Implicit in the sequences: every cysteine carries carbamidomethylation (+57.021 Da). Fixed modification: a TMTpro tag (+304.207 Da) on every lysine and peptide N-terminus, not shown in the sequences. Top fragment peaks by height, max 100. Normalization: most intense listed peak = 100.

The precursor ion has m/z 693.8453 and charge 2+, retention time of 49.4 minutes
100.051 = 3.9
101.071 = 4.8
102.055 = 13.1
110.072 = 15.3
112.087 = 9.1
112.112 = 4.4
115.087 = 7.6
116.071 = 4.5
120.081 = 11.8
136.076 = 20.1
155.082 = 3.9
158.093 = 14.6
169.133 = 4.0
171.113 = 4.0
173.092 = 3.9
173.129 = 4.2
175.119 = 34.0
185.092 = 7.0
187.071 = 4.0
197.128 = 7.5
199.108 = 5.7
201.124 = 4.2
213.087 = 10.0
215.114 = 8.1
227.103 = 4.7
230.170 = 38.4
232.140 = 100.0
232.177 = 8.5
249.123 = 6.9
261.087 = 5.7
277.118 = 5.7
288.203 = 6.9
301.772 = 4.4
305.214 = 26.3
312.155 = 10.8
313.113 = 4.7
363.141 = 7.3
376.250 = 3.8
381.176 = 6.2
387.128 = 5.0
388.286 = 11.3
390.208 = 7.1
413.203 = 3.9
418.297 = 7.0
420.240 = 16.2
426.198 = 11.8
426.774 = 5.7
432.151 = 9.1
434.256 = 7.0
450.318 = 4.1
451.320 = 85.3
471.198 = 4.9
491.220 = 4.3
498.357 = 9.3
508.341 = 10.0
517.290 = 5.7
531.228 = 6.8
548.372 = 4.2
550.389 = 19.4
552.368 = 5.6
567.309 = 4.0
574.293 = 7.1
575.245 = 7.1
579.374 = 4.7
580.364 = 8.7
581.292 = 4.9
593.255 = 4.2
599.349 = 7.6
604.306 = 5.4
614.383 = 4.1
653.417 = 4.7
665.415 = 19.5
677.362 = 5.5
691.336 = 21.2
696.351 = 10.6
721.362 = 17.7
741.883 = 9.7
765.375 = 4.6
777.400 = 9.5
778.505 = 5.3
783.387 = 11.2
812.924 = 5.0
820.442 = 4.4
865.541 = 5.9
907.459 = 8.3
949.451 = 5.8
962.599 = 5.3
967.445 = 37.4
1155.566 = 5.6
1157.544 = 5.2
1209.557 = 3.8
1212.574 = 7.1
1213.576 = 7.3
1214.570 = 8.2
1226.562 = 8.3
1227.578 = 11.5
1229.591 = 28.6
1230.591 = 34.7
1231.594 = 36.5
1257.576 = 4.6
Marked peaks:
ion	m/z
y1	175.119
y2	232.140
y5	491.220
y6	604.306
y7	691.336
y9	967.445
b1	420.240
b2	567.309
b3	696.351
b4	783.387
b9	1212.574
y1-NH3	158.093
y2-NH3	215.114
b4-H2O	765.375
Imm-E	102.055
Imm-R-NH3	112.087
Imm-F	120.081
whole tag	305.214
b9 iso1	1213.576
b9 iso2	1214.570
What it could be:
* DFESLGSDGR: very high
Modifications: only the fixed ones
Molecular formula: C52[13C]7H92N14[15N]2O22
Calculated monoisotopic mass: 1385.6748 Da
Mass error: +0.9 ppm
Explained intensity: 32%
Bonds covered: 7 of 9
Protein match: RNA-binding protein Y14 (Y14, F4I9J7)
Residues: 76-85
Neutral mass: 1385.676 Da
Residues the ladder does not order: G6-D8

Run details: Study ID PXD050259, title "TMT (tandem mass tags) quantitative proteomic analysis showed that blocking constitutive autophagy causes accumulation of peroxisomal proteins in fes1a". The specimen is from Arabidopsis thaliana. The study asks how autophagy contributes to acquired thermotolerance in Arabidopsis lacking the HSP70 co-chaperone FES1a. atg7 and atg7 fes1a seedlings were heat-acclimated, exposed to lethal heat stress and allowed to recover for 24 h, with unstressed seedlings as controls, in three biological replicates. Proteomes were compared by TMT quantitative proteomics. Recorded for this sample: material: seedlings; medium: MS solid medium. Digestion was done with trypsin. These are HCD spectra acquired on Q Exactive HF.